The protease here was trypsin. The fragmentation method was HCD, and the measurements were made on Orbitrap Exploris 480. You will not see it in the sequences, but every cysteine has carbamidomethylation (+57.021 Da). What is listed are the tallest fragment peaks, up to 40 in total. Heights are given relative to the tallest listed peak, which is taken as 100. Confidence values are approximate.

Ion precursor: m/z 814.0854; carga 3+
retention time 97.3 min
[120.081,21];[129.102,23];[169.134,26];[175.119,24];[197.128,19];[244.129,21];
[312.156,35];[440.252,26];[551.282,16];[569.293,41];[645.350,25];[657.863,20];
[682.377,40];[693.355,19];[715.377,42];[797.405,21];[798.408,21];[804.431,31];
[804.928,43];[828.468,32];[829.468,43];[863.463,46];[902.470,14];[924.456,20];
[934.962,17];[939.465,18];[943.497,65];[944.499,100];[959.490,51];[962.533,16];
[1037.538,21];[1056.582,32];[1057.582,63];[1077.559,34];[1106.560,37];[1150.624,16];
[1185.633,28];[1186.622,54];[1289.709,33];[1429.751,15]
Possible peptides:
1. ANKGNTGPQAPDVIDVGLSFGPSAK | strong, 90%
Modified residues: none; Elemental formula: C106H170N30O36; Explained intensity: 17%; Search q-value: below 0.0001; Observed mass: 2439.234 Da
Interpreted peaks: 120.081 (imm F), 129.102 (y1-18), 693.355 (y7), 863.463 (y9), 939.465 (b10), 962.533 (y10), 1077.559 (y11), 1289.709 (y13)